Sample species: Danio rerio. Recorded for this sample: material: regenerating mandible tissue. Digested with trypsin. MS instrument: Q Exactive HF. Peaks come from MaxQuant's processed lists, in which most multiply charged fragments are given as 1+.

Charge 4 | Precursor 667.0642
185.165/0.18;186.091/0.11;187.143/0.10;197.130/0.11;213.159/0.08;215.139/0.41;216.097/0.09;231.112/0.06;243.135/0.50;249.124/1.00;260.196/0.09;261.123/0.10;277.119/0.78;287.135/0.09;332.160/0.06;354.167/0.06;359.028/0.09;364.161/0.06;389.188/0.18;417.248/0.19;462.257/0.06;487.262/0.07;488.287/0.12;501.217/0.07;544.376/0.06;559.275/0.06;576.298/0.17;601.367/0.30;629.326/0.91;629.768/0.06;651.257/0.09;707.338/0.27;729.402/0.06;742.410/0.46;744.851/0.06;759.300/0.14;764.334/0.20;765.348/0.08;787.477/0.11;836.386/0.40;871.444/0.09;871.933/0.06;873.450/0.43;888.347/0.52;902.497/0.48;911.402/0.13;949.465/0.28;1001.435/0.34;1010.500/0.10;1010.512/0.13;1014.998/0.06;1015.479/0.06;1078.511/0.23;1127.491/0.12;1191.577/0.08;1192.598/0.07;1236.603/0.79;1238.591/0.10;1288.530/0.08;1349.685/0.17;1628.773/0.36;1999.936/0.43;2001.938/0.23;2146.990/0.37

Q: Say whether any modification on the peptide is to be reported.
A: No, there is none to report.

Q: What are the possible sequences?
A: FEIEFPDDHWLPEHMLPDLER
Confidence in the match: 99%

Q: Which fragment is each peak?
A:
a2: 249.124
y5: 629.326
y10: 1236.603
b2: 277.119
int. EI: 243.135
y6: 742.410
y16: 1999.936
y7: 873.450
int. EI-CO: 215.139
y17: 2146.990
int. PDDHWL: 764.334
y3: 417.248
y11: 1349.685
y8: 1010.512
y2-NH3: 287.135
int. PDDHW: 651.257
int. PEH: 364.161

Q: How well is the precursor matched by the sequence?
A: That is an error of -1.6 ppm, since the calculated m/z is 667.0652.

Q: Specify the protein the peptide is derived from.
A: DnaJ homolog subfamily A member 1 (dnaja, A0A8M9PNG1), residues 323 to 343.

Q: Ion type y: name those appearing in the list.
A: y3, y5, y6, y7, y8, y10, y11, y16 and y17.

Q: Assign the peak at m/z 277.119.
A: Ion b2 is the peak at m/z 277.119: the first 2 residues (FE), charge 1+.